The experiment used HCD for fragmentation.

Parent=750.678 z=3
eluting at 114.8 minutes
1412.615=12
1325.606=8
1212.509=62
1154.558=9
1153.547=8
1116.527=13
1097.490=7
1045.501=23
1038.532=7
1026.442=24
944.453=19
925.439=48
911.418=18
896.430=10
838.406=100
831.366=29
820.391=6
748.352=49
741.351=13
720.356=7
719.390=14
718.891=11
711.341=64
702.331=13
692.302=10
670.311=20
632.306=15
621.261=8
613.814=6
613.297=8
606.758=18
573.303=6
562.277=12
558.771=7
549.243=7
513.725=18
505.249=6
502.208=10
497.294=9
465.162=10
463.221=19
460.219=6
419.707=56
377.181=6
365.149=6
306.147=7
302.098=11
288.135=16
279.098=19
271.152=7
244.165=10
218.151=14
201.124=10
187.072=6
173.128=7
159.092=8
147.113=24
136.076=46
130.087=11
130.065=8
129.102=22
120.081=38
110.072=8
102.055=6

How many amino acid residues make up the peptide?
20 amino acid residues.

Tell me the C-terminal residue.
Lysine, written K.

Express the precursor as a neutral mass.
From (m/z − 1.00728) × 3 we get 2249.012 Da.

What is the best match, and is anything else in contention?
NRFSGWYDADLSPAGHEEAK - 99%

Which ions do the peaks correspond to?
y(1) +K (147.11) | y(2) +A (218.15) | y(5) +HEE (613.30) | y(6) +G (670.31) | y(7) +A (741.35) | y(8) +P (838.41) | y(8) 2+ (419.71) | y(9) +S (925.44) | y(9) 2+ (463.22) | y(10) +L (1038.53) | y(11) +D (1153.55) | b(2) +NR (271.15) | b(4) +FS (505.25) | b(5) +G (562.28) | b(6) +W (748.35) | b(7) +Y (911.42) | b(8) +D (1026.44) | b(8) 2+ (513.73) | b(9) +A (1097.49) | b(9) 2+ (549.24) | b(10) +D (1212.51) | b(10) 2+ (606.76) | b(11) +L (1325.61) | b(12) +S (1412.62) | y(1)-H2O (129.10) | y(1)-NH3 (130.09) | y(2)-NH3 (201.12) | y(8)-H2O (820.39) | a(6) (720.36) | internal DA (187.07) | internal YD (279.10) | internal DAD (302.10) | internal YDAD (465.16) | internal PAGHEE (621.26) | Imm-E (102.06) | Imm-H (110.07) | Imm-F (120.08) | Imm-Y (136.08) | Imm-W (159.09) | y(11) isotope (1154.56)